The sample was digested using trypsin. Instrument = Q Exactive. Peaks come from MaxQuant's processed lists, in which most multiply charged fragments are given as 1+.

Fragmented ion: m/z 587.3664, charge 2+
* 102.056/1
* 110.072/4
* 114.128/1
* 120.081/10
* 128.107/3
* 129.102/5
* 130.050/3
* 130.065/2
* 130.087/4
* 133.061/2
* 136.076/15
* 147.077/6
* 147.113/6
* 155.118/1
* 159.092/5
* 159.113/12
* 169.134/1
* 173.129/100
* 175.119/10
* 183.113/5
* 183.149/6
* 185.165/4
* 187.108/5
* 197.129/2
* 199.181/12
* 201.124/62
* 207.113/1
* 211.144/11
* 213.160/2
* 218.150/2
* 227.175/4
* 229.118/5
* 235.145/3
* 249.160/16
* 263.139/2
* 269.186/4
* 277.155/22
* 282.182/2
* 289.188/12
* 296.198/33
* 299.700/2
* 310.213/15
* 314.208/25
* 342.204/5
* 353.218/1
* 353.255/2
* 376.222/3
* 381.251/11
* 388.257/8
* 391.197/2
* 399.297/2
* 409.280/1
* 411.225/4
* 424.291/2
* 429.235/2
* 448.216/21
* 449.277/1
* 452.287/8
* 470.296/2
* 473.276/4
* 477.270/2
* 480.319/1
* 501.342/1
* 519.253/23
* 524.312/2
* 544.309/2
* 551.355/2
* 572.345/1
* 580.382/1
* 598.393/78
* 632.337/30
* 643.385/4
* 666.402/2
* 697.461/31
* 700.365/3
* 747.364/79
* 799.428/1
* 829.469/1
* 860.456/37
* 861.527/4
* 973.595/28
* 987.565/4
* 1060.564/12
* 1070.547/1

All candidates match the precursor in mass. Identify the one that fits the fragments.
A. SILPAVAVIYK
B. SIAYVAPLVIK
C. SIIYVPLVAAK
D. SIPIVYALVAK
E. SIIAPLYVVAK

C, namely SIIYVPLVAAK.

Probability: 99%
What each peak is:
129.102 → y1-H2O
130.087 → y1-NH3
136.076 → Y immonium
147.113 → y1
169.134 → internal VP-CO
173.129 → a2
183.113 → b2-H2O
183.149 → internal PL-CO
185.165 → internal LV-CO
197.129 → internal VP
199.181 → internal II-CO
201.124 → b2
211.144 → internal PL
213.160 → internal LV
218.150 → y2
227.175 → internal II
235.145 → internal YV-CO
249.160 → internal IY-CO
263.139 → internal YV
277.155 → internal IY
289.188 → y3
296.198 → b3-H2O
299.700 → y6++
310.213 → internal VPL
314.208 → b3
376.222 → internal IYV
381.251 → internal PLVA
388.257 → y4
409.280 → internal VPLV
449.277 → a4
452.287 → internal PLVAA
473.276 → internal IYVP
477.270 → b4
501.342 → y5
598.393 → y6
697.461 → y7